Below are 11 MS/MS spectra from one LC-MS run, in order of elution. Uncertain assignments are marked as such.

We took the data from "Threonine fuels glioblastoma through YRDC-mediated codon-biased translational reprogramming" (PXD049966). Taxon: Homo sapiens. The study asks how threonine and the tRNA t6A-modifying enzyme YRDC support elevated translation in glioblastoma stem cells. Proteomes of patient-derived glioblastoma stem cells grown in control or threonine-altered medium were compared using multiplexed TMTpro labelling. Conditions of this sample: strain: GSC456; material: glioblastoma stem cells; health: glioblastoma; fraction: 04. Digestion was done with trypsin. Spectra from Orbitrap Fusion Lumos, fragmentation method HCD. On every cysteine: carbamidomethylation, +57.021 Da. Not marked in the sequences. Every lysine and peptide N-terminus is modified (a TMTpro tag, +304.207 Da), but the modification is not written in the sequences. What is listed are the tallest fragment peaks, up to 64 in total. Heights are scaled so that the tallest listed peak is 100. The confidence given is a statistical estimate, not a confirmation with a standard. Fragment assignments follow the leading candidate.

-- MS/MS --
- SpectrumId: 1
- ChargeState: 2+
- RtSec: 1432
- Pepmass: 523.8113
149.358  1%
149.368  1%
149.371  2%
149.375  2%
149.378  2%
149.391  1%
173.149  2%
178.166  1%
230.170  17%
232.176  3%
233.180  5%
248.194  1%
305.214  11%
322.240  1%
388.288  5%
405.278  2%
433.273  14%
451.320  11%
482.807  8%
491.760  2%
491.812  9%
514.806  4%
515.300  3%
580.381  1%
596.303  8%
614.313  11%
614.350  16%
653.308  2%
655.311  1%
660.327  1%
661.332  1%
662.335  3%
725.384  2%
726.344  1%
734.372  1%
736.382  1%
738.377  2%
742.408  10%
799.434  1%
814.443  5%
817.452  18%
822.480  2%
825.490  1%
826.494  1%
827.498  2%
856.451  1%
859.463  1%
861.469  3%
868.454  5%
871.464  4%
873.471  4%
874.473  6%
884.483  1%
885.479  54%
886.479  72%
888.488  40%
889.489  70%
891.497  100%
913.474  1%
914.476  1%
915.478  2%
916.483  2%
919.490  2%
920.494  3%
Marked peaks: no assignments
Match: no peptide assigned

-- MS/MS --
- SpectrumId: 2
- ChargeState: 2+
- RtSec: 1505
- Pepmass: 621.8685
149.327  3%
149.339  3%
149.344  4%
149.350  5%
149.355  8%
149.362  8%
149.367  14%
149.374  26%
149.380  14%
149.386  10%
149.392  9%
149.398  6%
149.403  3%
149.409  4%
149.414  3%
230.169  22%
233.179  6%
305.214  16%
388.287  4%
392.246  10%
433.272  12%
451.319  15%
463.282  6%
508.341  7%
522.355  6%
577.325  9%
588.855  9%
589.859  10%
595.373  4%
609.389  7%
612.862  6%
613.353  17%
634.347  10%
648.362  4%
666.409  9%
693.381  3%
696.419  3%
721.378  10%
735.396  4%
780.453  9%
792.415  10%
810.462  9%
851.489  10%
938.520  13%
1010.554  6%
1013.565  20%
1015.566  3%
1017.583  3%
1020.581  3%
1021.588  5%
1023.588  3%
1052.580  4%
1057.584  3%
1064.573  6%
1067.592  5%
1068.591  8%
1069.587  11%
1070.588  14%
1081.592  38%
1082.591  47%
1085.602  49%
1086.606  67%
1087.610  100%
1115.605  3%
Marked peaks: y1 at 451.319, y2 at 522.355, y3 at 609.389, y4 at 666.409, y5 at 780.453, y6 at 851.489, b1 at 392.246, b2 at 463.282, b3 at 577.325, b4 at 634.347, b5 at 721.378, b6 at 792.415, a5 at 693.381, prec-H2O(2+) at 612.862, prec-NH3(2+) at 613.353, whole tag at 305.214
Match: SANGSAK 0.90

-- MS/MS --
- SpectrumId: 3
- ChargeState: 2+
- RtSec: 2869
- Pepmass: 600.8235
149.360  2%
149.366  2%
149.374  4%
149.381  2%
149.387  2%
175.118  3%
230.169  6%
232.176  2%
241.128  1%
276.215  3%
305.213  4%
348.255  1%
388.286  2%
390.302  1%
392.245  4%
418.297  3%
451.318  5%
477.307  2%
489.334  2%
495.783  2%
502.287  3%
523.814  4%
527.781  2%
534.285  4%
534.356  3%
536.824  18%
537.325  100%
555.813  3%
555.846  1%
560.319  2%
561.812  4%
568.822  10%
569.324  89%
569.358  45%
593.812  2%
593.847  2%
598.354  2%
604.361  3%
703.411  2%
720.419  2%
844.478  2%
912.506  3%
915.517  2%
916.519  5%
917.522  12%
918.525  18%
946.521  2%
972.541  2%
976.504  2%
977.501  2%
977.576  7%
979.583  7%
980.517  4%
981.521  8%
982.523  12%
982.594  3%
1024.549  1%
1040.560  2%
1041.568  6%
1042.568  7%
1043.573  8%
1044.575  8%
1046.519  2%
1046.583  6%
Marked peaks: no assignments
Match: no peptide assigned

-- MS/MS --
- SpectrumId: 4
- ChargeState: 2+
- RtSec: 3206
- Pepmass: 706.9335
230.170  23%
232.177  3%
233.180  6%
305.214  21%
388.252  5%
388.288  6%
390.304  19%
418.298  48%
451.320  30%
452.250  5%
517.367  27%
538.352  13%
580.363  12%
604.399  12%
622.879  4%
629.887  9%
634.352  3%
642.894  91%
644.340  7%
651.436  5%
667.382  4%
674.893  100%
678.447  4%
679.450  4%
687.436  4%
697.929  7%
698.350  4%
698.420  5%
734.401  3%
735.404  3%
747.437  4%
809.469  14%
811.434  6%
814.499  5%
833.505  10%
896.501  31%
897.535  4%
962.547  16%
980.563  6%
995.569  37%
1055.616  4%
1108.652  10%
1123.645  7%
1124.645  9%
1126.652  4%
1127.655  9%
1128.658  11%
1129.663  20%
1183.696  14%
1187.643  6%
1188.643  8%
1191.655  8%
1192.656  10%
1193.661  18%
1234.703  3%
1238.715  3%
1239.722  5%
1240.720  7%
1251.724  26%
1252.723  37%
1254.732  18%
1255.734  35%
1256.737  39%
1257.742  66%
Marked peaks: y1 at 451.320, y2 at 580.363, y4 at 809.469, y5 at 896.501, y6 at 995.569, b1 at 418.298, b2 at 517.367, b3 at 604.399, b5 at 833.505, b6 at 962.547, b4-H2O at 687.436, a1 at 390.304, prec-H2O(2+) at 697.929, prec-NH3(2+) at 698.420, whole tag at 305.214
Match: IVSTQEK 0.50 / something else 0.50

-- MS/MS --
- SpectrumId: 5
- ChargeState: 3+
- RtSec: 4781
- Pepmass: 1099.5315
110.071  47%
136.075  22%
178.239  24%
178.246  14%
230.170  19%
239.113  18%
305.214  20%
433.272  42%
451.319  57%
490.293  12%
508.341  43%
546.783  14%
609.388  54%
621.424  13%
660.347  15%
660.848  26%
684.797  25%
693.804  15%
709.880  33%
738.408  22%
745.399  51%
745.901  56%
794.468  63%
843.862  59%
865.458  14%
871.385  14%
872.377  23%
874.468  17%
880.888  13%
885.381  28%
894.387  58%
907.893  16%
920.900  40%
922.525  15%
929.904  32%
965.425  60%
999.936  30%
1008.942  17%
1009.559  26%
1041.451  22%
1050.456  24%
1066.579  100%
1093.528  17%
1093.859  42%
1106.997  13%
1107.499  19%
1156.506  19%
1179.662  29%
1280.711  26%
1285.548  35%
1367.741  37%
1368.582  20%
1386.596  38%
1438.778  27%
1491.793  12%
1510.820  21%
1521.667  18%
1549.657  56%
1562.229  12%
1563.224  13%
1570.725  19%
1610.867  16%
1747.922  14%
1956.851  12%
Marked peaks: no assignments
Match: not identified

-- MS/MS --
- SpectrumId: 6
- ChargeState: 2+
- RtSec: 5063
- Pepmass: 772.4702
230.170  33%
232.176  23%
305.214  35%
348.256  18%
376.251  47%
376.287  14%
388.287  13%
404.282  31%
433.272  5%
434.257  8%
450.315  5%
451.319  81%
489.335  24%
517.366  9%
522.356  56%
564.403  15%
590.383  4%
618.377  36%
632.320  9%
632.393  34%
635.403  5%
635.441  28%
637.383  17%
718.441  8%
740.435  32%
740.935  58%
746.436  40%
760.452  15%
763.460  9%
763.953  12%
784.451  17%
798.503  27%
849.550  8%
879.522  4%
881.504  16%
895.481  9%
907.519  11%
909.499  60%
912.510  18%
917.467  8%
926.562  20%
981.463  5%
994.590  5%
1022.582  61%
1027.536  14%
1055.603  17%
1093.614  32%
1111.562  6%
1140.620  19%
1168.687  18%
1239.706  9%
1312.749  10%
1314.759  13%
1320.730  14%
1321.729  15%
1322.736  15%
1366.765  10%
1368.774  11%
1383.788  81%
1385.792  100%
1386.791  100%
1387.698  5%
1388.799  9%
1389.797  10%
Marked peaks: no assignments
Match: unassigned

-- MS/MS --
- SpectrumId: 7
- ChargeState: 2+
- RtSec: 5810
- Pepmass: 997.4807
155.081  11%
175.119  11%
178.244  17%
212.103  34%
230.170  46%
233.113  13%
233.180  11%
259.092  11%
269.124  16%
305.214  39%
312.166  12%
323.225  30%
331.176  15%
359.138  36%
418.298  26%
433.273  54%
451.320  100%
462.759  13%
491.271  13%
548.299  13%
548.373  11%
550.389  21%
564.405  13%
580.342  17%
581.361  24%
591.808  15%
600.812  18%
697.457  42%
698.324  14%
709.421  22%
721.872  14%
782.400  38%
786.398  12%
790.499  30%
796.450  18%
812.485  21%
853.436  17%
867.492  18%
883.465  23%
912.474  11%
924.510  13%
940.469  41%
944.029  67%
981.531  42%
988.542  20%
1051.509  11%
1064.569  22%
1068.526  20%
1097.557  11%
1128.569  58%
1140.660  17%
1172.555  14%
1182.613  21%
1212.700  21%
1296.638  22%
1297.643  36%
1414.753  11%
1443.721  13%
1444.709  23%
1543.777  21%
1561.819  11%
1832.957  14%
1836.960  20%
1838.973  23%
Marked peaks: no assignments
Match: not identified

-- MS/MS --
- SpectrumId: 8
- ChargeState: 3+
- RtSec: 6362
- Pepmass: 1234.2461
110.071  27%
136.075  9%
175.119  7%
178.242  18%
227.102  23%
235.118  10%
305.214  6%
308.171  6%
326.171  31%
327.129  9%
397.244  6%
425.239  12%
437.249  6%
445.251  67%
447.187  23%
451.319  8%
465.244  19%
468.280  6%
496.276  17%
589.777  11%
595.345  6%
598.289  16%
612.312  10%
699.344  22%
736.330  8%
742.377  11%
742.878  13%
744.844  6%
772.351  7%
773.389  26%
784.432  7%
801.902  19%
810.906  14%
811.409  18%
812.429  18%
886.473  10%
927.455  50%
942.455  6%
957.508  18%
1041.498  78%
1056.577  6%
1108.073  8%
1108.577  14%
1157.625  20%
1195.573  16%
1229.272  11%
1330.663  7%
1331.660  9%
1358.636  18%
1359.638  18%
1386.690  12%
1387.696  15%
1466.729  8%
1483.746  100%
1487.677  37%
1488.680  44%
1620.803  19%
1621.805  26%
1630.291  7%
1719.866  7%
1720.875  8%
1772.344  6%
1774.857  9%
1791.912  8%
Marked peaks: no assignments
Match: unidentified

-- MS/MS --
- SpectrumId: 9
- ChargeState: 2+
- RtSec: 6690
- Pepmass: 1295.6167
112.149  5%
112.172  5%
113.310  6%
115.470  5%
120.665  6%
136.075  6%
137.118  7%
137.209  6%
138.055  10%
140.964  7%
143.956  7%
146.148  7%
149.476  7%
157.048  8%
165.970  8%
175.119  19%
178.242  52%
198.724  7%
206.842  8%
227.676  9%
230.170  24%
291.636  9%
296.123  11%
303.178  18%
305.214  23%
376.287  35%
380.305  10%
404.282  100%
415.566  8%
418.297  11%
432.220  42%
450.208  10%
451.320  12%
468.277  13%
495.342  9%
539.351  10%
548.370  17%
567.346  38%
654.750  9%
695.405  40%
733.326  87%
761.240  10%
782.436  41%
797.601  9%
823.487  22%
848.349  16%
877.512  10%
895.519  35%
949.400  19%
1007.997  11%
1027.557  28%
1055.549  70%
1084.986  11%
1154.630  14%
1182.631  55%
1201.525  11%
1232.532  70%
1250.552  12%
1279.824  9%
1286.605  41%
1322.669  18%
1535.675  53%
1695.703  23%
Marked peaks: no assignments
Match: unknown

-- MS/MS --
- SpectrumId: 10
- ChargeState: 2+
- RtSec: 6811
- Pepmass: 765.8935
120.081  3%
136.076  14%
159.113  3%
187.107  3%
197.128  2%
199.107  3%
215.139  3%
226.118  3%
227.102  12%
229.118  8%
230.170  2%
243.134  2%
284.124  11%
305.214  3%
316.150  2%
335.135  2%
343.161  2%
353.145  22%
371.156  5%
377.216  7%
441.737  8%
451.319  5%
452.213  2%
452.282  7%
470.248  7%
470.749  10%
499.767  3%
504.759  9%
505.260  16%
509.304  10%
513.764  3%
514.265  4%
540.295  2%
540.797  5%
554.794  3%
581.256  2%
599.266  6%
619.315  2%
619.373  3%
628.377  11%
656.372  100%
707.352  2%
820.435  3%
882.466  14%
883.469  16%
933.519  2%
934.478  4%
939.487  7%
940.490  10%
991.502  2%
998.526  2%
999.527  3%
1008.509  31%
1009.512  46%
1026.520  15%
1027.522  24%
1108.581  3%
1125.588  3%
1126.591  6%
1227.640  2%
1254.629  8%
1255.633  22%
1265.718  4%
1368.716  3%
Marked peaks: no assignments
Match: no peptide assigned

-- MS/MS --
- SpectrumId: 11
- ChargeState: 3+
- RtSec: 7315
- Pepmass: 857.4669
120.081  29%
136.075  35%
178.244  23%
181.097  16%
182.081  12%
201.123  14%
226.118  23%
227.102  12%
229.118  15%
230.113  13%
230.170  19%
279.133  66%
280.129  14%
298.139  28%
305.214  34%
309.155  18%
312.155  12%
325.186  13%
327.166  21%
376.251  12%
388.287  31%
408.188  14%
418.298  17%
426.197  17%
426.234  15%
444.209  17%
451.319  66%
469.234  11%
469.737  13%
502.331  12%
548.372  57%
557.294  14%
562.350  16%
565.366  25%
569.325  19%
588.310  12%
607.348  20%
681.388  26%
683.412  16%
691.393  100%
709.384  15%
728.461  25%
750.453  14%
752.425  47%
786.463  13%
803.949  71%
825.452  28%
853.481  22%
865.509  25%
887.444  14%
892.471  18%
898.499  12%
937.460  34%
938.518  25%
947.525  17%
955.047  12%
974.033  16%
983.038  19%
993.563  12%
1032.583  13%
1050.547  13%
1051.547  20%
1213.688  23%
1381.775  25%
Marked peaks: no assignments
Match: no peptide assigned